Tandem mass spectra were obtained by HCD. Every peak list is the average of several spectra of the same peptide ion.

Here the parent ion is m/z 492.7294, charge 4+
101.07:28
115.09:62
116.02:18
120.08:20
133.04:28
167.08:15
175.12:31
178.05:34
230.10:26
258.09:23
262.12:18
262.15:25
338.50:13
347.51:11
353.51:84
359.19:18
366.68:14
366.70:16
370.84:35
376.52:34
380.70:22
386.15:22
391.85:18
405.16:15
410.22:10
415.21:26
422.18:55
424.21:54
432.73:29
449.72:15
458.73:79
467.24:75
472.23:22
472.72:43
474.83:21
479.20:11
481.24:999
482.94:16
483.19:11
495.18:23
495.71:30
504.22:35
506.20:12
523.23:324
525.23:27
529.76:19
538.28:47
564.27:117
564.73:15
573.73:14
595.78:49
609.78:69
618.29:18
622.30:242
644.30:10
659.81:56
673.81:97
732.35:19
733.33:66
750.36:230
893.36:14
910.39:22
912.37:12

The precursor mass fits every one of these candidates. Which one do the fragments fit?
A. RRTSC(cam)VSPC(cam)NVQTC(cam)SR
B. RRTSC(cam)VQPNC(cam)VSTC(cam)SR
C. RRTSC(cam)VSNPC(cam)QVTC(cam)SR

C
Tally of matched b and y ions: 10 for A, 6 for B and 16 for C.

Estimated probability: 0.99
Peak identities: 175.12 (y1); 262.15 (y2); 422.18 (y3); 523.23 (y4); 262.12 (y4++); 622.30 (y5); 750.36 (y6); 910.39 (y7); 504.22 (y8++); 380.70 (b6++); 424.21 (b7++); 481.24 (b8++); 529.76 (b9++); 353.51 (b9+++); 609.78 (b10++); 673.81 (b11++); 405.16 (y3-NH3); 506.20 (y4-NH3); 732.35 (y6-H2O); 733.33 (y6-NH3); 366.68 (y6-H2O++); 893.36 (y7-NH3); 495.71 (y8-NH3++); 644.30 (b5-NH3); 415.21 (b7-H2O++); 472.23 (b8-H2O++); 472.72 (b8-NH3++); 230.10 (int(PC(cam)-CO)); 258.09 (int(PC(cam))); 386.15 (int(PC(cam)Q)); 101.07 (Q immonium); 133.04 (C(cam) immonium)